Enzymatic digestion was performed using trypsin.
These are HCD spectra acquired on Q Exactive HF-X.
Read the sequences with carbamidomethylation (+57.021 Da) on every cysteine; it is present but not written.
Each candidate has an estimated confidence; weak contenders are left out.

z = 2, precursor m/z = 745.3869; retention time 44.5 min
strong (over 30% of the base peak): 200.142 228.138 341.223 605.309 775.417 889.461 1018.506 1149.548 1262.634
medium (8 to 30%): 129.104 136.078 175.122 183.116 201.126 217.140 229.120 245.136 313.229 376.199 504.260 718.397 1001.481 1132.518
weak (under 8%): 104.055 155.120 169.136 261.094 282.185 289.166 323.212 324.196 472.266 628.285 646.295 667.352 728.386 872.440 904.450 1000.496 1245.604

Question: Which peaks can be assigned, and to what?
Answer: {"104.055": "imm(M)", "175.122": "y1", "200.142": "a2", "217.140": "internal-LM-CO", "228.138": "b2", "245.136": "internal-LM", "261.094": "internal-ME", "289.166": "y2", "313.229": "a3", "323.212": "b3-H2O", "324.196": "b3-NH3", "341.223": "b3", "376.199": "y3", "472.266": "b4", "504.260": "y4", "605.309": "y5", "718.397": "y6", "775.417": "y7", "872.440": "y8-NH3", "889.461": "y8", "1000.496": "y9-H2O", "1001.481": "y9-NH3", "1018.506": "y9", "1132.518": "y10-NH3", "1149.548": "y10", "1245.604": "y11-NH3", "1262.634": "y11"}

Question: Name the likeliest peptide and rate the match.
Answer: NLLMENGITQSNR
Confidence: very high
Competing matches: none in contention

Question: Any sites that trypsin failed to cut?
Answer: No missed sites.